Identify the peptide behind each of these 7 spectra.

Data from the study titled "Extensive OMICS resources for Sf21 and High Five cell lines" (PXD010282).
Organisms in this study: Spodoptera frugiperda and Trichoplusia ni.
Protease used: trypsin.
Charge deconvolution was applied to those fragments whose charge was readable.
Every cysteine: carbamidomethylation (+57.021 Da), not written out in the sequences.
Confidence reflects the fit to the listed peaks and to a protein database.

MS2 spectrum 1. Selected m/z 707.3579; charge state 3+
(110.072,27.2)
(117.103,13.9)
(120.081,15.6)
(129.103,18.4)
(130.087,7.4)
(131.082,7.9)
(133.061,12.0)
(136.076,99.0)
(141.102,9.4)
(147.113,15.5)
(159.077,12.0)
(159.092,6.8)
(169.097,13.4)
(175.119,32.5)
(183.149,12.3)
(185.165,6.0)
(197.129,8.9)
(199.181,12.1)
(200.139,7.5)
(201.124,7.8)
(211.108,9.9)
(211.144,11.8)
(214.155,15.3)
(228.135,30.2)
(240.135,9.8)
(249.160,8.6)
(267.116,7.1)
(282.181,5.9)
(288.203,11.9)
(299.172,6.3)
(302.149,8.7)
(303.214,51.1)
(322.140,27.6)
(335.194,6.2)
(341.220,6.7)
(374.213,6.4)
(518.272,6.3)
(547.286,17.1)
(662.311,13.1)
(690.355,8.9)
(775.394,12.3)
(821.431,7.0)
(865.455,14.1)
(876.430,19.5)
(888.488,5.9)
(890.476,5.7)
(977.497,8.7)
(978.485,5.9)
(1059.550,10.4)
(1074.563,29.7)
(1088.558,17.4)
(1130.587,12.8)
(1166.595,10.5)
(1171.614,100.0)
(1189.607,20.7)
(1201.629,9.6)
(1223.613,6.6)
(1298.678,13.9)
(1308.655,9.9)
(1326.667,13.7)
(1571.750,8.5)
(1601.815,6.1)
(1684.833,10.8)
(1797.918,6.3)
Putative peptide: TGYLINMHTAEILDEDKR via the M+1 peak
Probability: 99%
Could also be: nothing close
Peak identities: imm. H 110.07; a2 131.08; imm. Y 136.08; b2 159.08; y1 175.12; internal-IN-CO 200.14; internal-IN 228.14; y2 303.21; b3 322.14; internal-LIN 341.22; y4 547.29; y5 662.31; y6 775.39; y9 1088.56; y10 1189.61; y11-H2O 1308.66; y11 1326.67; y13 1571.75; y14 1684.83; y15 1797.92

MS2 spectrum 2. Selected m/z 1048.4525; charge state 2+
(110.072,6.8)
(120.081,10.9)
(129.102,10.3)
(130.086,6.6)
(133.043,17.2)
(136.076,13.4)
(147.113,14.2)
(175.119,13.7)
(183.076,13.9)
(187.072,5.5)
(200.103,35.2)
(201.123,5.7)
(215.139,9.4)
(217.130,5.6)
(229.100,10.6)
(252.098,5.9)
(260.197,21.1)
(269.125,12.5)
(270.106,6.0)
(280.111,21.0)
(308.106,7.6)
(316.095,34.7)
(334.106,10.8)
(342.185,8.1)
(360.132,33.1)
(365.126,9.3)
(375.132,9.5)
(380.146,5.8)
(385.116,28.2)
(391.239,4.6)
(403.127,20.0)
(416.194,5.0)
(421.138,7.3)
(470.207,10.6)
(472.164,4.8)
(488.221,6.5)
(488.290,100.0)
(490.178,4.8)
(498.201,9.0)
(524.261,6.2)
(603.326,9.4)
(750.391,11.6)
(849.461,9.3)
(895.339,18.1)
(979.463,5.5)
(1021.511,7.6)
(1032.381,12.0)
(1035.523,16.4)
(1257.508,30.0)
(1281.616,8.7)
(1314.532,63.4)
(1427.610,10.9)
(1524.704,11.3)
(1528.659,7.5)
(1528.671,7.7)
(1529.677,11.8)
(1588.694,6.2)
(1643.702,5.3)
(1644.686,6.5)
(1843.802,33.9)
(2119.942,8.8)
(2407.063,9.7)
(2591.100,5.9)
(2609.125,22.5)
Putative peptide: AQCFGGEYM[Oxidation]GEVFDPMLK via the M+1 peak
Probability: 99%
Could also be: nothing close
Peak identities: imm. F 120.08; y1-H2O 129.10; y1-NH3 130.09; imm. C(cam) 133.04; imm. Y 136.08; y1 147.11; b2-NH3 183.08; b2 200.10; y2 260.20; internal-M[Oxidation]GE-H2O 316.10; internal-M[Oxidation]GE 334.11; internal-PML 342.19; b3 360.13; internal-CFG 365.13; y3 391.24; y4 488.29; b4-NH3 490.18; y5 603.33; y6 750.39; y7 849.46; b8-H2O 895.34; y9 1035.52; y11-CH4SO 1281.62; y14-CH4SO 1524.70; y14 1588.69

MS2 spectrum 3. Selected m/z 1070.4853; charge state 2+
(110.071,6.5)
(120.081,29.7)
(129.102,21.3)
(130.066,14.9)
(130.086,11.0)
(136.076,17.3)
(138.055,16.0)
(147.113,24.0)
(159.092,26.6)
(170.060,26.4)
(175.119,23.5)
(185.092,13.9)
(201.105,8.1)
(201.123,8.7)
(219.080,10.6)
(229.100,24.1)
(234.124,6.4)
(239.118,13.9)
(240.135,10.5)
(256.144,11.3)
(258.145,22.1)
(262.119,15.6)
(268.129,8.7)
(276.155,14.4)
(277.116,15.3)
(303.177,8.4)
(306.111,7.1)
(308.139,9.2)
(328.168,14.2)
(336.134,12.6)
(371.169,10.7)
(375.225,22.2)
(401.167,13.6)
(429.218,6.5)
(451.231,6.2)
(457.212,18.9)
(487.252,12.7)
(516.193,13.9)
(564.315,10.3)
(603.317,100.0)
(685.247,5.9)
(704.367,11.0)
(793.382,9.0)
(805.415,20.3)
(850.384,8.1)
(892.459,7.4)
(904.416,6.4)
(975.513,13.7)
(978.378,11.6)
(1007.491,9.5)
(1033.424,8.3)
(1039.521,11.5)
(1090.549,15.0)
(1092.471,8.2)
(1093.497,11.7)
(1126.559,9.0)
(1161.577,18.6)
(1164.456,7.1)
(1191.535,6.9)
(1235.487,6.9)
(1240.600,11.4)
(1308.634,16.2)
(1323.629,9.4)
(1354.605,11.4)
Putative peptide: WPSTDDEFADAVTTPMVEK via the M+1 peak
Probability: 99%
Could also be: nothing close
Peak identities: imm. F 120.08; y1-H2O 129.10; y1-NH3 130.09; y1 147.11; imm. W 159.09; internal-PS 185.09; internal-PM-CO 201.11; internal-VT 201.12; internal-PM 229.10; a2 256.14; y2-H2O 258.15; y2 276.16; internal-EF 277.12; internal-PMV 328.17; b3 371.17; y3 375.23; internal-PSTD 401.17; internal-TPMV 429.22; internal-PMVE 457.21; internal-PSTDD 516.19; y5 603.32; y6 704.37; y7 805.42; y9 975.51; b8 978.38; y10 1090.55; y11 1161.58; b10 1164.46; b11 1235.49; y12 1308.63

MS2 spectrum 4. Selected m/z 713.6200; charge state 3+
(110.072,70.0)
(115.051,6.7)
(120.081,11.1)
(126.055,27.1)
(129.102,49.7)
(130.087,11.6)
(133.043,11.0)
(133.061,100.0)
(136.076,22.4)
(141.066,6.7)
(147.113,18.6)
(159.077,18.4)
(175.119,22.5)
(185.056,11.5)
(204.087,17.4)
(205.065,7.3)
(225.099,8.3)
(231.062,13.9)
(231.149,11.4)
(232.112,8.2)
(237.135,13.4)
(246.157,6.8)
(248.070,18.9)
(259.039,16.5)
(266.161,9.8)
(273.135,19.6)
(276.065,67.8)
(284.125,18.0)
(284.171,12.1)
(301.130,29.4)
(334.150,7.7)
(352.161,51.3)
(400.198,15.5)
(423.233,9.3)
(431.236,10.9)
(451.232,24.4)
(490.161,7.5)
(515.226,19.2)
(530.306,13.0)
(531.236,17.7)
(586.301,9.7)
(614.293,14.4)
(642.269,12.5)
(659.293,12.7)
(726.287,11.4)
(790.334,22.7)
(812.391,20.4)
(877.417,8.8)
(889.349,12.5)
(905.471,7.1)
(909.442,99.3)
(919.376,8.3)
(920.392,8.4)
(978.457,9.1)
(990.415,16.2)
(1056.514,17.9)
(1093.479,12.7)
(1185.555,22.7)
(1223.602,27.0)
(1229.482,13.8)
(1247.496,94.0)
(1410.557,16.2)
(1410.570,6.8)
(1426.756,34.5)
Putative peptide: DCVDVHYPCAEMQCSHK via the M+3 peak
Probability: 99%
Could also be: nothing close
Peak identities: imm. H 110.07; y1-H2O 129.10; y1-NH3 130.09; imm. C(cam) 133.04; imm. Y 136.08; y1 147.11; a2 248.07; y2-H2O 266.16; b2 276.07; y2 284.17; internal-DVH 352.16; internal-VHY 400.20; internal-VDVH 451.23; b4 490.16; internal-DVHY 515.23; y4 531.24; y5-NH3 642.27; y5 659.29; b6 726.29; y6 790.33; b7 889.35; y7 919.38; y7 13C 920.39; y8 990.42; y10-H2O 1229.48; y10 1247.50; y11 1410.56

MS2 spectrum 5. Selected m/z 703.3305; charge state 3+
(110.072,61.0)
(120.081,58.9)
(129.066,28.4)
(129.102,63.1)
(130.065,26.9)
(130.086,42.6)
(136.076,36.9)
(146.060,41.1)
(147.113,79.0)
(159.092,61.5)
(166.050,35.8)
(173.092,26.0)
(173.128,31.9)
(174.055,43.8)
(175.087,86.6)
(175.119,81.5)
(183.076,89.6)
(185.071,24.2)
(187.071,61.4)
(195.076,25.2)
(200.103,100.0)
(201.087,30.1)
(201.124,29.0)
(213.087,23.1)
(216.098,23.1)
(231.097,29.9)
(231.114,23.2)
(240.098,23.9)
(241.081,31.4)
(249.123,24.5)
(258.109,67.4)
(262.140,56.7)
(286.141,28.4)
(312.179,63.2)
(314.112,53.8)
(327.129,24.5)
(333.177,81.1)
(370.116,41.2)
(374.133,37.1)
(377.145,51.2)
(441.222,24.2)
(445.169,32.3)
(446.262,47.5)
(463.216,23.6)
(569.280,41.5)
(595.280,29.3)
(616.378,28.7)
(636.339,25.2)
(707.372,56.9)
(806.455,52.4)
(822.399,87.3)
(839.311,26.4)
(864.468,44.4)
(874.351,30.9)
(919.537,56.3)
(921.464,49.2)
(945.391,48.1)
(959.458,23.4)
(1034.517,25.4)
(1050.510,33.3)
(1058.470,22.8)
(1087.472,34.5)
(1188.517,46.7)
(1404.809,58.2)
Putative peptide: AQQFM[Oxidation]HDALEVDAW[Trp->Kynurenin]LADK
Probability: 90%
Could also be: nothing close
Peak identities: imm. H 110.07; imm. F 120.08; y1-H2O 129.10; y1-NH3 130.09; y1 147.11; imm. W 159.09; b2-NH3 183.08; b2 200.10; y2 262.14; internal-VDA 286.14; y3 333.18; internal-DAW[Trp->Kynurenin] 377.15; y4 446.26; y5 636.34; y6 707.37; y7 822.40; b7 874.35; y8 921.46; b8 945.39; y9 1050.51; b9 1058.47

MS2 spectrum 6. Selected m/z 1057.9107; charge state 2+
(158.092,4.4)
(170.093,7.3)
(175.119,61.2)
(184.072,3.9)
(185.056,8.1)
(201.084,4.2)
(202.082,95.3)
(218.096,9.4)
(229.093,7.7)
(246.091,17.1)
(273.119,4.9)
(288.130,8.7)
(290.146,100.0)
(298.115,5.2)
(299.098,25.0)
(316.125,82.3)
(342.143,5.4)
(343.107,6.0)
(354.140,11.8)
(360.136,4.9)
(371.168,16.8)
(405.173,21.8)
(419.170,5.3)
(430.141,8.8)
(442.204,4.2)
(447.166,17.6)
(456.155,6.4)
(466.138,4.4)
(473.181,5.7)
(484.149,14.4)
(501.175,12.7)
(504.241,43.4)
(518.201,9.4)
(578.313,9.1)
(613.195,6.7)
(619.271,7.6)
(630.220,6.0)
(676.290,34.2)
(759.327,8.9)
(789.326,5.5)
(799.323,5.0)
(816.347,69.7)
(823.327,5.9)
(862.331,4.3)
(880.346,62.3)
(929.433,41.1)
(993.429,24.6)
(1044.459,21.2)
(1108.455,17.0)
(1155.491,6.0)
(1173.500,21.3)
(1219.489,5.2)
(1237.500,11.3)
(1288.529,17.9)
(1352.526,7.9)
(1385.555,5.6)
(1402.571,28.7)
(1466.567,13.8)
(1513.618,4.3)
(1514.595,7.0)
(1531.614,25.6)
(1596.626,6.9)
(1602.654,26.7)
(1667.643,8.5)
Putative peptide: SNNMAENDEDIGM[Oxidation]GDVDDR via the M+2 peak
Probability: 99%
Could also be: nothing close
Peak identities: y1-NH3 158.09; y1 175.12; b2-H2O 184.07; b2-NH3 185.06; internal-AE 201.08; b2 202.08; internal-NM-CO 218.10; internal-NN 229.09; internal-NM 246.09; y2-NH3 273.12; a3 288.13; y2 290.15; b3-H2O 298.12; b3-NH3 299.10; b3 316.13; internal-NNM 360.14; y3 405.17; a4 419.17; b4-NH3 430.14; b4 447.17; internal-DEDI 473.18; b5-NH3 501.18; y4 504.24; b5 518.20; y5 619.27; b6-NH3 630.22; y6 676.29; y7-CH4SO 759.33; y8-CH4SO 816.35; y7 823.33; y8-H2O 862.33; y8 880.35; y9-CH4SO 929.43; y9 993.43; y10-CH4SO 1044.46; y10 1108.46; y11-CH4SO 1173.50; y11-H2O 1219.49; y11 1237.50; y12-CH4SO 1288.53; y12 1352.53; y13-CH4SO 1402.57; y13 1466.57; y14-CH4SO 1531.61; y15-CH4SO 1602.65

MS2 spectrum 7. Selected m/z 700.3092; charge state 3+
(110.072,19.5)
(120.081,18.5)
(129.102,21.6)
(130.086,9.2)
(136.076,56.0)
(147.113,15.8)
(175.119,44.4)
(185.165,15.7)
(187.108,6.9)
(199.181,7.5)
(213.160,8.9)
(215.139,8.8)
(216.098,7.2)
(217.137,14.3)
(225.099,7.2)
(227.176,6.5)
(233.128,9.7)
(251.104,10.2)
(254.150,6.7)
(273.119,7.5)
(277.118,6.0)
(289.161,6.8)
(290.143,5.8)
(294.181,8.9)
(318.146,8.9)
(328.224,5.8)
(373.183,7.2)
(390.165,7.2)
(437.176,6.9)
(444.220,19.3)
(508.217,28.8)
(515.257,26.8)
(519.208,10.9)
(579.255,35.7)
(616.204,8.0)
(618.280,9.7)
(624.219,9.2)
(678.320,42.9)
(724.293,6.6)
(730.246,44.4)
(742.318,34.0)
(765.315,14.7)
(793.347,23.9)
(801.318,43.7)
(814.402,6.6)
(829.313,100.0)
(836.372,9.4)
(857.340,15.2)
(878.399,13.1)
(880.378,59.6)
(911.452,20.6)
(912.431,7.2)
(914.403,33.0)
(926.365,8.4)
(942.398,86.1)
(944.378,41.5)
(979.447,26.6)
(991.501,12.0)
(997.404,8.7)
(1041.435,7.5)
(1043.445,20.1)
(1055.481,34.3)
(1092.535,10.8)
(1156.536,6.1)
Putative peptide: MIQHTADDEM[Oxidation]PYEEVFK
Probability: 85%
Could also be: nothing close
Peak identities: imm. H 110.07; imm. F 120.08; y1-H2O 129.10; y1-NH3 130.09; imm. Y 136.08; y1 147.11; a2 217.14; y2 294.18; y6 814.40; y7 911.45; b9 1041.44